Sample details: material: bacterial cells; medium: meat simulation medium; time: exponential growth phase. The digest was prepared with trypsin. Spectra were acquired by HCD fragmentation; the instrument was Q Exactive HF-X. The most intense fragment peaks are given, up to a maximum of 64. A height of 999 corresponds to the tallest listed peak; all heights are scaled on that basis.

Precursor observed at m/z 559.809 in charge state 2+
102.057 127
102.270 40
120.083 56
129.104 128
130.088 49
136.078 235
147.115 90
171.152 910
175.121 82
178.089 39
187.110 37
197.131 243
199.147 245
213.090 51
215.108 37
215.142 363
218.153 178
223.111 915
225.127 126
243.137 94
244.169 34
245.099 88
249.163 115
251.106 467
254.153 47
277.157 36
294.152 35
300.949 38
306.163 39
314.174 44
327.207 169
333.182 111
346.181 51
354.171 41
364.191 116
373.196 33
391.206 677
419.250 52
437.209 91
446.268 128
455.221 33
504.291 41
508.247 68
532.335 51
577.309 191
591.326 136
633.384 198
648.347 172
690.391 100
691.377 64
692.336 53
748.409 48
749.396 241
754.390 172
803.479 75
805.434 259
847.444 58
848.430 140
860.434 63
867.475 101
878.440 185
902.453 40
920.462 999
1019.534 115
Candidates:
1. VVDGDTIIMR | high, 90%
PTMs: none | Intensity explained: 31% | Cleavages seen: 9 of 9
Identified fragments:
- a2, 171.152
- y1, 175.121
- b2, 199.147
- y2, 306.163
- b3, 314.174
- y3, 419.250
- y4, 532.335
- y5, 633.384
- y6, 748.409
- y7, 805.434
- y8-H2O, 902.453
- y8, 920.462
- y9, 1019.534
Probable second peptide in the scan: ELETAMLDAK (2+), giving y1 147.115, y2 218.153, b2 243.137, y3 333.182, y4 446.268, y5 577.309, y6 648.347, y7 749.396, y8 878.440